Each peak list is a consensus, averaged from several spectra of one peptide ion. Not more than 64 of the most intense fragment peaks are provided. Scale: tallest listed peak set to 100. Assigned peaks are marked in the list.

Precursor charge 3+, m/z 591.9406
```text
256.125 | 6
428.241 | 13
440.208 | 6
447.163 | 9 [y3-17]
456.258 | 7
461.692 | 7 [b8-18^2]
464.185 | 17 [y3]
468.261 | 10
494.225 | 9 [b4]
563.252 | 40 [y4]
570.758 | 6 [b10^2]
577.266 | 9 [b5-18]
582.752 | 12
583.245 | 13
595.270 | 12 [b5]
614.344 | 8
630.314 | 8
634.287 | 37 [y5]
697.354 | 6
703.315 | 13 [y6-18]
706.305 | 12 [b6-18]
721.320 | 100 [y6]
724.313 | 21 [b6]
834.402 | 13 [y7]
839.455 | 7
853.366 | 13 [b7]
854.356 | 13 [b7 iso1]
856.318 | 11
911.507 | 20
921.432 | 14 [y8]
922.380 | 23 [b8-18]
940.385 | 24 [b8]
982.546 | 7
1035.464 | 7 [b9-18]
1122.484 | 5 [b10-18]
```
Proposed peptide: EHINTEESLSAVC[Carbamidomethyl]ER
Reliability: high
Mods: carbamidomethylation on C13; Elemental formula: C71H116N22O29S; Share of listed intensity explained: 75%; Backbone bonds with an ion: 9 of 14; Residues whose order the peaks leave open: E1-N4, C13-R15

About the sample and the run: The sample comes from Zea mays. Spectra were acquired by CID fragmentation.